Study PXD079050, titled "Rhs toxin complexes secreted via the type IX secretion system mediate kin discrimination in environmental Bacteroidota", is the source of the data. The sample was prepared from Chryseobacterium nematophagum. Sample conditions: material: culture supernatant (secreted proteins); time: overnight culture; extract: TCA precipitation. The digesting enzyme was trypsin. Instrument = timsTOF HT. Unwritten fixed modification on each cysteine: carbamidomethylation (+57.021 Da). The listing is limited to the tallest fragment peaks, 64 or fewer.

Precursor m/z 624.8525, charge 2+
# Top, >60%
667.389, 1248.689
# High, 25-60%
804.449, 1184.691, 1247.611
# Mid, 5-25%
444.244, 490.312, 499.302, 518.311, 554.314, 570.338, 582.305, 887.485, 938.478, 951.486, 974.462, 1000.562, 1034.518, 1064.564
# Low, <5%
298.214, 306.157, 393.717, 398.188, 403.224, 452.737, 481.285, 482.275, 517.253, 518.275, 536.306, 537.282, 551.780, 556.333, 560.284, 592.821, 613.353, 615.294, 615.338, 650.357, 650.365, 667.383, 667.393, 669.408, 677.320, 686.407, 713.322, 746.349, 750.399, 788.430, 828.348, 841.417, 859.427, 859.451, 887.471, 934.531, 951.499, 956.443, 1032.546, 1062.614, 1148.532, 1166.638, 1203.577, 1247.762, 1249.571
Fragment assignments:
y4 499.302
y5 570.338
y6 667.389
y7 804.449
y8 951.486
y9 1064.564
b3 298.214
b5 582.305
b7 750.399
y4-NH3 482.275
y6-NH3 650.365
y8-CH4SO 887.485
b5-CH4SO 518.311
a5 554.314
precursor 1248.689
internal HPA 306.157
internal IM[+15.9949]H 398.188
Plausible peptides: {"AIIM[+15.9949]HPAPINR": "99%"}
Mods: oxidation on M4
Elemental formula: C55H93N17O14S
Calculated mass: 1247.6809 Da
Error: +7.7 ppm
Intensity explained: 56%
Backbone bonds with an ion: 6 of 10
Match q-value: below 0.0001
Protein: Aspartate carbamoyltransferase (pyrB, A0A3M7TGF5)
Measured neutral mass: 1247.690 Da
Order not shown by the fragments: A1-I2, P8-R11